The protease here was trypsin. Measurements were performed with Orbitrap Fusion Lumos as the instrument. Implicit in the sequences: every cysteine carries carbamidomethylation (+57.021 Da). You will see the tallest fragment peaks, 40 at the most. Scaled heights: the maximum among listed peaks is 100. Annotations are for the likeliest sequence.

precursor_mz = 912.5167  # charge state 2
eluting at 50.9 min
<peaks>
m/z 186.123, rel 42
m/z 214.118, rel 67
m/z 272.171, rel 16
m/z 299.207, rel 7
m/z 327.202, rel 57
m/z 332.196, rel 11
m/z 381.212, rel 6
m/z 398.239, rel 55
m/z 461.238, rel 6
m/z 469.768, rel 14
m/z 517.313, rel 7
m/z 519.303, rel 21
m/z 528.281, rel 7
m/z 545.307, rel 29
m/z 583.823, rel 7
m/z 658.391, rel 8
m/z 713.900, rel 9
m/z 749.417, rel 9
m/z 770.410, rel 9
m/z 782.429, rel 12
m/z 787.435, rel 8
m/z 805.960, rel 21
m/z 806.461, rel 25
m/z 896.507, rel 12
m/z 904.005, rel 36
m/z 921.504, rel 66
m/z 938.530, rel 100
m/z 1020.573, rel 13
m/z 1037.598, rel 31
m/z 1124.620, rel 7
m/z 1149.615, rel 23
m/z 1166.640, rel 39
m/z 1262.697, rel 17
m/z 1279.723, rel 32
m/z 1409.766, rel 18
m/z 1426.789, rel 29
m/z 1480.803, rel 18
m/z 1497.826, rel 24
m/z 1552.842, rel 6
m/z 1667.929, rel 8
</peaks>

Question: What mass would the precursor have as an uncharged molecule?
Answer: 1823.019 Da. Working: subtract the proton mass 1.00728 from the m/z, then multiply by 2.

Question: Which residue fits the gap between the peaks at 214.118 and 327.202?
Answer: Gap of 113.084 observed, consistent with residue mass 113.084 for leucine or isoleucine (L/I).

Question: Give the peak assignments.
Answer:
a2+: 186.123
b2+: 214.118
y2+: 272.171
a3+: 299.207
b3+: 327.202
internal-LAF: 332.196
b4-NH3+: 381.212
b4+: 398.239
internal-AFIE: 461.238
y8++: 469.768
a5+: 517.313
y9++: 519.303
b5-NH3+: 528.281
b5+: 545.307
y10++: 583.823
b6+: 658.391
y12++: 713.900
y13++: 749.417
b7-NH3+: 770.410
b7+: 787.435
y14++: 805.960
y14++ 13C: 806.461
prec-NH3++: 904.005
y8-NH3+: 921.504
y8+: 938.530
y9-NH3+: 1020.573
y9+: 1037.598
y10-NH3+: 1149.615
y10+: 1166.640
y11-NH3+: 1262.697
y11+: 1279.723
y12-NH3+: 1409.766
y12+: 1426.789
y13-NH3+: 1480.803
y13+: 1497.826

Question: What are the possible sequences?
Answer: NVLAFIEVPGWVARPR
Confidence in the match: firm